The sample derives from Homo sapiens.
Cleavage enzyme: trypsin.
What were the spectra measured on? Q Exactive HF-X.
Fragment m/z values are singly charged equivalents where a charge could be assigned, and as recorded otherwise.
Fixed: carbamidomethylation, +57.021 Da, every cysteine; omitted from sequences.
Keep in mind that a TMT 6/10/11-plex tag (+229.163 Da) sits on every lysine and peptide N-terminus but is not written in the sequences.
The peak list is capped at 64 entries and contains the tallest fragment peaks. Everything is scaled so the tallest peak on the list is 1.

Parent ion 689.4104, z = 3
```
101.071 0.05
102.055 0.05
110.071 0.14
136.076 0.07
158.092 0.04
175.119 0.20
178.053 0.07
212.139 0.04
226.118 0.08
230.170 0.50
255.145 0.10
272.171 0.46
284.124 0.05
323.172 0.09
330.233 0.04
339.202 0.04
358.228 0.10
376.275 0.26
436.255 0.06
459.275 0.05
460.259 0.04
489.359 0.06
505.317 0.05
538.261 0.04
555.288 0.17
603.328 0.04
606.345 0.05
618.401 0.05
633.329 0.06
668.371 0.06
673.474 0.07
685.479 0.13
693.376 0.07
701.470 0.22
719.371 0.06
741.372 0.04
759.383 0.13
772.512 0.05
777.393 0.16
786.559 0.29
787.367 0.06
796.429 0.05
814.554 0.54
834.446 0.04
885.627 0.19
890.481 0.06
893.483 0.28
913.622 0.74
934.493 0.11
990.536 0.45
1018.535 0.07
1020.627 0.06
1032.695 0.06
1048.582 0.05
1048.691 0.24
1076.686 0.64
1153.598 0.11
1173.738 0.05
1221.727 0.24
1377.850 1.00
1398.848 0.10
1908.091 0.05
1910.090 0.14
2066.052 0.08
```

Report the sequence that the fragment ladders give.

Neutral precursor mass: 2065.209 Da, from m/z 689.4104 at charge 3+.

y ions: C-terminus first, starting mass water plus a proton (19.018):
y1 175.119: +156.101 = R
y2 272.171: +97.052 = P
y ion 555.288: +283.117 = tentatively P + W, order unknown
y ion 668.371: +113.083 = L/I
y ion 796.429: +128.058 = Q
y ion 893.483: +97.054 = P
y ion 990.536: +97.053 = P
y ion 1153.598: +163.062 = Y
What remains between the final y ion and the whole peptide (MH+)? 912.62 = an unassigned stretch

b ions in order from the N-terminus, measured from a proton (1.007):
b2 701.470: +700.463 = tentatively K(+229.16) + N, after taking off the terminal +229.16, order unknown
b3 814.554: +113.084 = L/I
b4 913.622: +99.068 = V
b5 1076.686: +163.064 = Y
b6 1173.738: +97.052 = P
b8 1398.848: +225.110 = tentatively P + Q, order unknown

These steps get as far as (700.463 Da)LVYPPQL(283.117 Da)PR, leaving the gaps open. Any L could be I.

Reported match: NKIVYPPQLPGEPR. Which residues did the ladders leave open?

- (+229.16)-NK(+229.16): calculated 700.464, observed 700.463
- PGE: calculated 283.117, observed 283.117
Its calculated mass is 2065.209 Da, and the precursor gives 2065.209.

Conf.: 99%
Annotated peaks: 101.071 immonium Q, 102.055 immonium E, 136.076 immonium Y, 158.092 y1-NH3, 175.119 y1, 226.118 internal PQ, 230.170 whole tag, 255.145 y2-NH3, 272.171 y2, 284.124 internal PGE, 323.172 internal PPQ, 339.202 internal PQL, 436.255 internal PPQL, 538.261 y5-NH3, 555.288 y5, 668.371 y6, 673.474 a2, 701.470 b2, 786.559 a3, 796.429 y7, 814.554 b3, 885.627 a4, 893.483 y8, 913.622 b4, 990.536 y9, 1048.691 a5, 1076.686 b5, 1153.598 y10, 1173.738 b6, 1398.848 b8